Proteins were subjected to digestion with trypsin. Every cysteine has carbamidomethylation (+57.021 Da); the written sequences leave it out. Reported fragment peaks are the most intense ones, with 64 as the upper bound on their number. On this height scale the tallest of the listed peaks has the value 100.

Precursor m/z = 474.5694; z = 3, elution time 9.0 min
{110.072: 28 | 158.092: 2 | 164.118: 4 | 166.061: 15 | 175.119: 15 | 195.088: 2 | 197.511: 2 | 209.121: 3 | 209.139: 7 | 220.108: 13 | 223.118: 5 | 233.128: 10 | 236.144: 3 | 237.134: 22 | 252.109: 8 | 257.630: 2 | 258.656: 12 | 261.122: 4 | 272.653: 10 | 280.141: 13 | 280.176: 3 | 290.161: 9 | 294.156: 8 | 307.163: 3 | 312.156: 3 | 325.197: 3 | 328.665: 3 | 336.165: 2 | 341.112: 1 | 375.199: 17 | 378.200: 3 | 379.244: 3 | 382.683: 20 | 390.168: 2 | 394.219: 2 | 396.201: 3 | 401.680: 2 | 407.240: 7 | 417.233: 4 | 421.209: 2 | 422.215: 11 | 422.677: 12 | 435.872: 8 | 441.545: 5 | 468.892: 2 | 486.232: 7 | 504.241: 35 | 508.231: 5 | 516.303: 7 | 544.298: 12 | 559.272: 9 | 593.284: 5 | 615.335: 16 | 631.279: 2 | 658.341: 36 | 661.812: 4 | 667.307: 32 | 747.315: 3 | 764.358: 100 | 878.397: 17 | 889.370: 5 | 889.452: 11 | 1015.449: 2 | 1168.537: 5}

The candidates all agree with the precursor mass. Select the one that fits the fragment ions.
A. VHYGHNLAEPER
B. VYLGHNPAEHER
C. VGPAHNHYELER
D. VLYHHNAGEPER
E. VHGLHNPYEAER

(E)
Matched b and y ions: 4 for A, 2 for B, 3 for C, 2 for D and 18 for E.

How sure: almost certain
Matched peaks:
y1: 175.119
y3: 375.199
y4: 504.241
y5: 667.307
y6: 764.358
y6++: 382.683
y7: 878.397
y8: 1015.449
y8++: 508.231
y10++: 593.284
y11++: 661.812
y11+++: 441.545
b2: 237.134
b3: 294.156
b4: 407.240
b5: 544.298
b5++: 272.653
b6: 658.341
b7++: 378.200
y1-NH3: 158.092
y4-H2O: 486.232
y10-NH3: 1168.537
a2: 209.139
a4: 379.244
a5: 516.303
parent-NH3+++: 468.892
internal HG: 195.088
internal PY-CO: 233.128
internal HN: 252.109
internal PY: 261.122
internal PYE: 390.168
internal GLHN: 422.215
imm. H: 110.072